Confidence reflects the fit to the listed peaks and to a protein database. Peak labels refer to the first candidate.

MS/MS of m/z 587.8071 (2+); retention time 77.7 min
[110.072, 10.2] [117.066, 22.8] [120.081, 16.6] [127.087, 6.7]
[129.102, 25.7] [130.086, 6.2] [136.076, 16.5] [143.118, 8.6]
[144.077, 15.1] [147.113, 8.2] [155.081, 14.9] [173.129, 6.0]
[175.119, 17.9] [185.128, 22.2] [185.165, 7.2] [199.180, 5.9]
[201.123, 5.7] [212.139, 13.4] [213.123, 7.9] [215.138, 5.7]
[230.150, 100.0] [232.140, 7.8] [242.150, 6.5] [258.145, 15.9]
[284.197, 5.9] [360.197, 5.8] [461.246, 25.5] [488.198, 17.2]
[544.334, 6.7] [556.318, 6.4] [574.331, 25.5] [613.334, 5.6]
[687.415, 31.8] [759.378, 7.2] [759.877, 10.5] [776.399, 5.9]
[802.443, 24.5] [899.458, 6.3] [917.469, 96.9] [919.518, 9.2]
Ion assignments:
m/z 175.119: y1
m/z 232.140: y2
m/z 360.197: y3
m/z 461.246: y4
m/z 574.331: y5
m/z 687.415: y6
m/z 802.443: y7
m/z 917.469: y8
m/z 258.145: b2
m/z 488.198: b4
m/z 556.318: y5-H2O
m/z 899.458: y8-H2O
m/z 117.066: a1
m/z 230.150: a2
m/z 215.138: LT internal
Best hit: [Carbamidomethyl]-SIDDLLTQGR [0.60]
Observed mass: 1173.600 Da

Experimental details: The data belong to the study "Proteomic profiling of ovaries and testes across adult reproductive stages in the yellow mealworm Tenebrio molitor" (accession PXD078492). Sample species: Tenebrio molitor. Digested with trypsin. Precursors were fragmented using HCD; instrument: Q Exactive HF.